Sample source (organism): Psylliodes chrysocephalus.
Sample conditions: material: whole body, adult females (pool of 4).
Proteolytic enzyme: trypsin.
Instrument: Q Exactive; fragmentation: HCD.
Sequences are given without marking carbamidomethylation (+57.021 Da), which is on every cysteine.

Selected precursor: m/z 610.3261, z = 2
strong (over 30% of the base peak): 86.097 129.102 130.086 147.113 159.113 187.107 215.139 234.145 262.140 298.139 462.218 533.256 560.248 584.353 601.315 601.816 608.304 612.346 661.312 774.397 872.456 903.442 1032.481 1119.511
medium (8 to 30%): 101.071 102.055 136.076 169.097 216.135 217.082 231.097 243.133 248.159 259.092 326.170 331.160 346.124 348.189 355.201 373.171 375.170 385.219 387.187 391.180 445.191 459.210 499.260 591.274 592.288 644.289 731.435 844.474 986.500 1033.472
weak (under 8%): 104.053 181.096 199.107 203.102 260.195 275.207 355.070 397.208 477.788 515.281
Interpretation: RIDNIPYNSK
Estimated probability: 99%
Modified residues: none | Molecular formula: C53H86N16O17 | Calculated mass: 1218.6357 Da | Precursor error: +1.6 ppm | Cleavages seen: 7 of 9
Matched peaks: immonium L/I 86.097 | y1-H2O+ 129.102 | y1-NH3+ 130.086 | immonium Y 136.076 | y1+ 147.113 | y2-H2O+ 216.135 | y2+ 234.145 | y3-NH3+ 331.160 | y3+ 348.189 | b6++ 355.201 | b3+ 385.219 | b4+ 499.260 | a5+ 584.353 | y5-NH3+ 591.274 | prec-H2O++ 601.315 | prec-NH3++ 601.816 | y5+ 608.304 | b5+ 612.346 | b7+ 872.456 | b8+ 986.500
Apparently also in the isolation window: VSEELQAAEDK/2 at m/z 609.80, with b2+ 187.107 | y2+ 262.140 | y3+ 391.180 | b4+ 445.191 | y4+ 462.218 | y5+ 533.256 | y6+ 661.312 | y7+ 774.397 | y8+ 903.442 | y9+ 1032.481 | y10+ 1119.511